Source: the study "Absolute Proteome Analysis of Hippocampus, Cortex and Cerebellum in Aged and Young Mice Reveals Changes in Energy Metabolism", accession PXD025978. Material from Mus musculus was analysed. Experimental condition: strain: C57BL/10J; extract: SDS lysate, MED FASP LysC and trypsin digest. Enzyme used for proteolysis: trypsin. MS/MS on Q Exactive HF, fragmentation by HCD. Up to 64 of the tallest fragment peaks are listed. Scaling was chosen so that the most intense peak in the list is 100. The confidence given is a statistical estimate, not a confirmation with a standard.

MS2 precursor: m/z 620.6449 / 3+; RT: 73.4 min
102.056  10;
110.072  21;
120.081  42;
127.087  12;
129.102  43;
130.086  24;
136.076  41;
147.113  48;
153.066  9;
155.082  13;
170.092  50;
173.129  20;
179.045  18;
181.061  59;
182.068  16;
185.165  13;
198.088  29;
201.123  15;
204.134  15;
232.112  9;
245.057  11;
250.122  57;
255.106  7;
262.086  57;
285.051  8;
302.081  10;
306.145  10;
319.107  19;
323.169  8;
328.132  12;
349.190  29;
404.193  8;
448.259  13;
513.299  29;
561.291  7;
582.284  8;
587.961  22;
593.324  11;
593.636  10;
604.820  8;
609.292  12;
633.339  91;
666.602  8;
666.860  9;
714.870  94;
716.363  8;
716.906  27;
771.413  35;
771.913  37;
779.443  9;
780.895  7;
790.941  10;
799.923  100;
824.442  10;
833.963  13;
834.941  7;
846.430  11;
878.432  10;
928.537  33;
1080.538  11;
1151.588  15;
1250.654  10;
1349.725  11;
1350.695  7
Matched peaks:
147.113 → y1 +K
250.122 → y2 +C
349.190 → y3 +V
448.259 → y4 +V
633.339 → y12^2
714.870 → y13^2 +Y
771.413 → y14^2 +L
799.923 → y15^2 +G
262.086 → b2 +NM[Oxidation]
319.107 → b3 +G
129.102 → y1-H2O
130.086 → y1-NH3
232.112 → y2-H2O
198.088 → b2-CH4SO
245.057 → b2-NH3
302.081 → b3-NH3
173.129 → internal-TV-CO
201.123 → internal-TV
102.056 → immonium E
120.081 → immonium F
136.076 → immonium Y
771.913 → y14^2 isotope
Suggested sequence: NM[Oxidation]GLYGERVGAFTVVCK, 0.99
Chemical formula: C81H130N22O24S2
Calculated monoisotopic mass: 1858.9070 Da
Explained intensity: 58%
Bonds covered: 8 of 16